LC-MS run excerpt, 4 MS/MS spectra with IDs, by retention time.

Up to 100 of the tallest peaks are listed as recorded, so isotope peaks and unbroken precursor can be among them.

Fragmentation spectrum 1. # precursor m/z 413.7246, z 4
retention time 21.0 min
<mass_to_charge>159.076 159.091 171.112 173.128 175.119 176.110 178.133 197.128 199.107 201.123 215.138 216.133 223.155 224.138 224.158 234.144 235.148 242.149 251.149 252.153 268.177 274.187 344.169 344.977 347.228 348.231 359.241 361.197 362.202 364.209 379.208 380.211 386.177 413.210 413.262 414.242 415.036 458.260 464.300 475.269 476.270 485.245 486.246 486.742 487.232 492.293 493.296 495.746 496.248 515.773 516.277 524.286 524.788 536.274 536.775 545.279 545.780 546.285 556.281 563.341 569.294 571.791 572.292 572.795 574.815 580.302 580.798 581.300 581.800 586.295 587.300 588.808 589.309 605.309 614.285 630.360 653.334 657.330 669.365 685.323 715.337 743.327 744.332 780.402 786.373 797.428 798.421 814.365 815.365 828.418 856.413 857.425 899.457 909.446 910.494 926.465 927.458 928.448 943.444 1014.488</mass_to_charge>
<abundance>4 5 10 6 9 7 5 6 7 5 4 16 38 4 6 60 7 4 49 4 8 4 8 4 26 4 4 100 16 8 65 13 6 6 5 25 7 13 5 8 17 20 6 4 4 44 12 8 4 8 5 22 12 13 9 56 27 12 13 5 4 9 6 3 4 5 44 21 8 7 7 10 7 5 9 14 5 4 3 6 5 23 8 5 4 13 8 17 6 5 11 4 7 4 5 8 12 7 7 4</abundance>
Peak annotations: 234.144 y2, 347.228 y3, 476.270 y4, 605.309 y5, 495.746 y8(2+), 545.279 y9(2+), 580.798 y10(2+), 251.149 b2, 379.208 b3, 492.293 b4, 524.286 b9(2+), 588.808 b10(2+), 653.334 b11(2+), 216.133 y2-H2O, 458.260 y4-H2O, 486.742 y8-H2O(2+), 487.232 y8-NH3(2+), 536.274 y9-H2O(2+), 571.791 y10-H2O(2+), 361.197 b3-H2O, 475.269 b4-NH3, 515.773 b9-NH3(2+), 223.155 a2, 464.300 a4, 171.112 int AV, 173.128 int LS-CO, 201.123 int LS, 242.149 int IQ, 386.177 int RND, 485.245 int VRND, 224.158 a2 M+1, 235.148 y2 M+1, 252.153 b2 M+1, 348.231 y3 M+1, 362.202 b3-H2O M+1, 380.211 b3 M+1, 486.246 int VRND M+1, 493.296 b4 M+1, 496.248 y8(2+) M+1, 516.277 b9-NH3(2+) M+1, 524.788 b9(2+) M+1, 536.775 y9-H2O(2+) M+1, 545.780 y9(2+) M+1, 546.285 y9(2+) M+2, 572.292 y10-H2O(2+) M+1, 572.795 y10-H2O(2+) M+2, 581.300 y10(2+) M+1, 581.800 y10(2+) M+2, 589.309 b10(2+) M+1
Suggested sequence: HIQLAVRNDEELSK
Confidence: near certain, 99%
Other possibilities: none close

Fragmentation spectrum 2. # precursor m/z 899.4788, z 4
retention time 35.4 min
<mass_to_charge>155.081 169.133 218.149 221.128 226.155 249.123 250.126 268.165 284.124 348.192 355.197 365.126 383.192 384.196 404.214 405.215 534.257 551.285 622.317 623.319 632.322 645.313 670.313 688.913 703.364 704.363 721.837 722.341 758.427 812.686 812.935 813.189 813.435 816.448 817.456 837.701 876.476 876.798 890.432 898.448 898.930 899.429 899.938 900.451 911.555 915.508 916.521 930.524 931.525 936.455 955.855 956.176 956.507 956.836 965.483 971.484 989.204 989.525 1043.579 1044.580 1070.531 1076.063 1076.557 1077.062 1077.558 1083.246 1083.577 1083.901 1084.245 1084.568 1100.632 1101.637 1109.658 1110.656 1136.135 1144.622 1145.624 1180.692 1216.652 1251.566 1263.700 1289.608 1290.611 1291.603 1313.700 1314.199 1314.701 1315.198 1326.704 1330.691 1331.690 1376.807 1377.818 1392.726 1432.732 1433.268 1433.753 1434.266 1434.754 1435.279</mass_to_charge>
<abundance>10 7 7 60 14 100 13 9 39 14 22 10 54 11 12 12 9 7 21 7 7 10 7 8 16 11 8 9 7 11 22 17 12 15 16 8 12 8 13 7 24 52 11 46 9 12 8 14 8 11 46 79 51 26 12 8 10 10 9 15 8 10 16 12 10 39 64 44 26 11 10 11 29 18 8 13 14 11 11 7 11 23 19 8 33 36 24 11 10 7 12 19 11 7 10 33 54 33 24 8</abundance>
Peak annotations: 911.555 y8, 1109.658 y10, 1180.692 y11, 1376.807 y13, 688.913 y13(2+), 1136.135 y21(2+), 1313.700 y24(2+), 1433.268 y27(2+), 955.855 y27(3+), 1083.246 y31(3+), 812.686 y31(4+), 249.123 b2, 348.192 b3, 221.128 a2, 268.165 int VPA, 284.124 int PGE, 355.197 int EPK, 383.192 int VPGE, 551.285 int PGEVPA, 250.126 b2 M+1, 384.196 int VPGE M+1, 812.935 y31(4+) M+1, 813.189 y31(4+) M+2, 813.435 y31(4+) M+3, 1083.577 y31(3+) M+1, 1110.656 y10 M+1, 1314.199 y24(2+) M+1, 1314.701 y24(2+) M+2, 1315.198 y24(2+) M+3, 1377.818 y13 M+1
Suggested sequence: TFVPGEVPAAPEEPKEDEAPKPVAPTPEQIIAIK
Confidence: very likely, 90%
Other possibilities: none close

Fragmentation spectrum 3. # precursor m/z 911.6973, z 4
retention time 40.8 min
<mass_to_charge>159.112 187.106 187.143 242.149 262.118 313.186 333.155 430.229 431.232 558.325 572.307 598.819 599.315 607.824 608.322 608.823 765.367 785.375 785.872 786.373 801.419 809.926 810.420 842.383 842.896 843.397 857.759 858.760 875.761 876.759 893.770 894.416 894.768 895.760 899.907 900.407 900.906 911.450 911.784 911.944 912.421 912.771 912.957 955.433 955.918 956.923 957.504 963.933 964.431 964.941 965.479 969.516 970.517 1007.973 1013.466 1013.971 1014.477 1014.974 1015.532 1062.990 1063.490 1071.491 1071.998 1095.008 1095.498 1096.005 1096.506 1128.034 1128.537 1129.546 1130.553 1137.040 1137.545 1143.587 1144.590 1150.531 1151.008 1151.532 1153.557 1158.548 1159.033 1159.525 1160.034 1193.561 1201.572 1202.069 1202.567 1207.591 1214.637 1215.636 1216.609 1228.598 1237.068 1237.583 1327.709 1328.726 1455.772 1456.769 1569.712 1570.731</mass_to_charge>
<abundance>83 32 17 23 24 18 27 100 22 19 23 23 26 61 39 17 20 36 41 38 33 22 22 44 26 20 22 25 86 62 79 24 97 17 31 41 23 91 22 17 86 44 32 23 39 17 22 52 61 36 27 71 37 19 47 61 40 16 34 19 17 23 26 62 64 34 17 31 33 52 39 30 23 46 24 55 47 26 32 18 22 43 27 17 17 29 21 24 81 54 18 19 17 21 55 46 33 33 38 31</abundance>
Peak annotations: 430.229 y4, 558.325 y5, 969.516 y9, 1129.546 y10, 1228.598 y11, 1569.712 y14, 785.375 y14(2+), 842.383 y15(2+), 899.907 y16(2+), 963.933 y17(2+), 1013.466 y18(2+), 1095.008 y19(2+), 1159.033 y20(2+), 187.106 b2, 801.419 b7, 1015.532 b9, 1143.587 b10, 572.307 b10(2+), 1214.637 b11, 607.824 b11(2+), 1327.709 b12, 1455.772 b13, 809.926 b14(2+), 955.433 y17-NH3(2+), 1150.531 y20-NH3(2+), 598.819 b11-H2O(2+), 599.315 b11-NH3(2+), 159.112 a2, 242.149 int LQ, 313.186 int LQA, 431.232 y4 M+1, 608.322 b11(2+) M+1, 608.823 b11(2+) M+2, 785.872 y14(2+) M+1, 786.373 y14(2+) M+2, 900.407 y16(2+) M+1, 900.906 y16(2+) M+2, 964.431 y17(2+) M+1, 964.941 y17(2+) M+2, 970.517 y9 M+1, 1013.971 y18(2+) M+1, 1014.477 y18(2+) M+2, 1014.974 y18(2+) M+3, 1130.553 y10 M+1, 1144.590 b10 M+1, 1159.525 y20(2+) M+1, 1160.034 y20(2+) M+2, 1215.636 b11 M+1, 1456.769 b13 M+1
Suggested sequence: SVDETLRTLQALQYVQDNPDEVC(+57.02)PAGWKPGEK
Confidence: near certain, 99%
Other possibilities: none close

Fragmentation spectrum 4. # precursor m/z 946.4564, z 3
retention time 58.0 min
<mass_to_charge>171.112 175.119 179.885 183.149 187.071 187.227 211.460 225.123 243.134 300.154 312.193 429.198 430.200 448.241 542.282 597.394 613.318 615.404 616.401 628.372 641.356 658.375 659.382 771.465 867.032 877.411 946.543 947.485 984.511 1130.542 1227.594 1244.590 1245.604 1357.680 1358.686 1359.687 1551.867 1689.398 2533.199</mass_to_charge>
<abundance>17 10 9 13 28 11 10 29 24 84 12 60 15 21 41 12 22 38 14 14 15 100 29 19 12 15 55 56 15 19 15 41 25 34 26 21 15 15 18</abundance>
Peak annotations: 448.241 y4, 658.375 y6, 771.465 y7, 1130.542 y10, 1244.590 y11, 1357.680 y12, 243.134 b2, 300.154 b3, 429.198 b4, 641.356 y6-NH3, 1227.594 y11-NH3, 225.123 b2-H2O, 171.112 int LG, 187.071 int GE, 312.193 int PIT, 430.200 b4 M+1, 659.382 y6 M+1, 1245.604 y11 M+1, 1358.686 y12 M+1, 1359.687 y12 M+2
Suggested sequence: (+42.01)-SLGEVAC(+57.02)TYAC(+57.02)LILNDEDIPITAEK
Confidence: very likely, 90%
Other possibilities: none close

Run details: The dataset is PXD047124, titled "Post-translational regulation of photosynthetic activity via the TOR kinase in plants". Source species: Nicotiana benthamiana. Protein digestion was performed with trypsin. Instrument: Q Exactive; fragmentation: HCD.